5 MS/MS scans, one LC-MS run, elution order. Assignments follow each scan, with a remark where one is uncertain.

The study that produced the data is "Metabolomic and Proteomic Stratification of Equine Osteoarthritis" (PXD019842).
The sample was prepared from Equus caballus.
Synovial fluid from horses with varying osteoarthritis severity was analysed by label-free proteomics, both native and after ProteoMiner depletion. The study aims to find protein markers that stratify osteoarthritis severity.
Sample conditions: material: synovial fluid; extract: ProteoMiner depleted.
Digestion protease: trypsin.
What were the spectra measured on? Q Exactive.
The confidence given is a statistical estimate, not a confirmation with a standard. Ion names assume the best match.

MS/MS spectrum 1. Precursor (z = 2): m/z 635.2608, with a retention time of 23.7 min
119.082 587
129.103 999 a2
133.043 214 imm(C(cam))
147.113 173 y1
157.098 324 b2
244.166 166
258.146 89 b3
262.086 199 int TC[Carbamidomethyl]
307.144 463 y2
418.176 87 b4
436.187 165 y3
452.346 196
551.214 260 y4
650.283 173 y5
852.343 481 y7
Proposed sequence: GVTC[Carbamidomethyl]SDVDEC[Carbamidomethyl]K [99%]
Calculated monoisotopic mass: 1268.5013 Da
Error: +4.5 ppm
Observed mass: 1268.507 Da

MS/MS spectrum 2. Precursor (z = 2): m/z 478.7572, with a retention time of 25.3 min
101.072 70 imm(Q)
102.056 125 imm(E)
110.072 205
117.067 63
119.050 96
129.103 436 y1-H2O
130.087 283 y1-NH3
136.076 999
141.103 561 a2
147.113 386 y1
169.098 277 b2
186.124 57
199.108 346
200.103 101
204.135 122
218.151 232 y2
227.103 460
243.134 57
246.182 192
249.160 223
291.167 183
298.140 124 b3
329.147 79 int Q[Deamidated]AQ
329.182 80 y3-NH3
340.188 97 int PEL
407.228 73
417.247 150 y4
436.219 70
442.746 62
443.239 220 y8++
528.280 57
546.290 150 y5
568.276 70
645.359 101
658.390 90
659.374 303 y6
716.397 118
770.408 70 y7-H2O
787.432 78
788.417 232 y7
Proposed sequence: APELQ[Deamidated]AQAK [98%]
Calculated monoisotopic mass: 955.4975 Da
Error: +2.5 ppm
Observed mass: 955.500 Da

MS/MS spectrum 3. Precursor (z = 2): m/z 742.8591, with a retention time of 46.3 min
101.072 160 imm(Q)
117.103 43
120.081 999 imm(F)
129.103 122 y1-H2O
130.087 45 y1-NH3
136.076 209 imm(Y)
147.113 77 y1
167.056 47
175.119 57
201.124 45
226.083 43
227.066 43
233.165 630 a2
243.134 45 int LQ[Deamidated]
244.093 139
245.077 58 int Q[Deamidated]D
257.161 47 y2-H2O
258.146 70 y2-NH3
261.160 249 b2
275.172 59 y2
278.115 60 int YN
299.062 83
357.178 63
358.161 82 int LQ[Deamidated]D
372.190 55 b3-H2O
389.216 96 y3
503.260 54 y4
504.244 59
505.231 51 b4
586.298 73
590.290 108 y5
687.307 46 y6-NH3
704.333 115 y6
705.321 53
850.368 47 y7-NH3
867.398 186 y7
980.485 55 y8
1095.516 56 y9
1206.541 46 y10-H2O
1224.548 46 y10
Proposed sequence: FLQ[Deamidated]DIYNSNNQK [99%]
Calculated monoisotopic mass: 1483.6943 Da
Error: +6.3 ppm
Observed mass: 1483.704 Da

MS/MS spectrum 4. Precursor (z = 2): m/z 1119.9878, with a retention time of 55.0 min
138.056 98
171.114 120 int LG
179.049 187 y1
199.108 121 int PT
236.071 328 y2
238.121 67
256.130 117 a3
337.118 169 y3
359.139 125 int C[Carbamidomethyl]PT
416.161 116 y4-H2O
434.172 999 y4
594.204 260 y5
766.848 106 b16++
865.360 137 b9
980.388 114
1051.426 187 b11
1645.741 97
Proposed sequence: APDAGGC[Carbamidomethyl]VHADPDLGVLC[Carbamidomethyl]PTGC[Carbamidomethyl] [90%]
Calculated monoisotopic mass: 2237.9504 Da
Error: +4.8 ppm
Observed mass: 2237.961 Da

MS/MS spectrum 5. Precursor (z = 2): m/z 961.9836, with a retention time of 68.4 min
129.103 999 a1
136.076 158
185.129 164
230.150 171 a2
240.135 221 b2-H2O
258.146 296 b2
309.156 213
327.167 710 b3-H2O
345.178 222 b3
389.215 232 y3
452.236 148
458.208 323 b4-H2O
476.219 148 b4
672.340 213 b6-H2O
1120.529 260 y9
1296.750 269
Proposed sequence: [Carbamidomethyl]-VTSMLTITESDWLNQK [40%]
Observed mass: 1921.953 Da